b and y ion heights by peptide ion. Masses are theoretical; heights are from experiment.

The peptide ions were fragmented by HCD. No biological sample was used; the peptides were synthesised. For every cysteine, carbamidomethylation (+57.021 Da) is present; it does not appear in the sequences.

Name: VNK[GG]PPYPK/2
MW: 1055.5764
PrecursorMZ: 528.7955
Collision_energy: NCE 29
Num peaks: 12
147.113 3 y1+
214.119 9 b2+
244.166 25 y2+
407.229 3 y3+
422.240 16 y6++
456.257 31 b3+
479.261 14 y7++
504.282 6 y4+
601.334 100 y5+
813.425 6 b6+
843.472 22 y6+
957.515 12 y7+

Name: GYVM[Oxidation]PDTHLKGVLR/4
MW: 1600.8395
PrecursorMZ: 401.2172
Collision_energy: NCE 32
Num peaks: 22
175.119 27 y1+
221.092 20 b2+
274.848 2 y7+++
286.698 5 y5++
288.203 12 y2+
308.531 4 y8+++
320.160 6 b3+
343.240 4 y6++
379.224 19 y10+++
387.271 3 y3+
411.769 27 y7++
428.236 2 y11+++
444.293 67 y4+
462.293 50 y8++
519.806 25 y9++
568.333 100 y10++
572.388 69 y5+
641.850 4 y11++
685.472 47 y6+
822.531 11 y7+
923.578 6 y8+
1038.605 6 y9+

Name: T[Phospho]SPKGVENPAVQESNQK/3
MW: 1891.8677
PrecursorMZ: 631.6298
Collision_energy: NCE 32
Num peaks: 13
147.113 17 y1+
275.171 5 y2+
367.177 4 y6++
389.214 12 y3+
476.246 23 y4+
500.757 29 y9++
605.289 34 y5+
733.348 62 y6+
832.416 100 y7+
893.376 49 b8+
903.453 14 y8+
1000.506 11 y9+
1061.466 6 b10+

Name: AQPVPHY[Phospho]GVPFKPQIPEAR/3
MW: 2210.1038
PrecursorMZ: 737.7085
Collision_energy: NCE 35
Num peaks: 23
175.119 9 y1+
200.103 40 b2+
246.156 21 y2+
297.156 9 b3+
405.727 14 y7++
469.775 5 y8++
472.251 32 y4+
585.336 13 y5+
591.835 5 y10++
669.880 1 y12++
713.394 8 y6+
791.395 10 y13++
810.447 100 y7+
859.924 12 y14++
908.451 42 y15++
938.542 8 y8+
957.985 2 y16++
1029.455 4 b9+
1085.610 4 y9+
1182.663 55 y10+
1281.731 1 y11+
1338.753 7 y12+
1581.782 1 y13+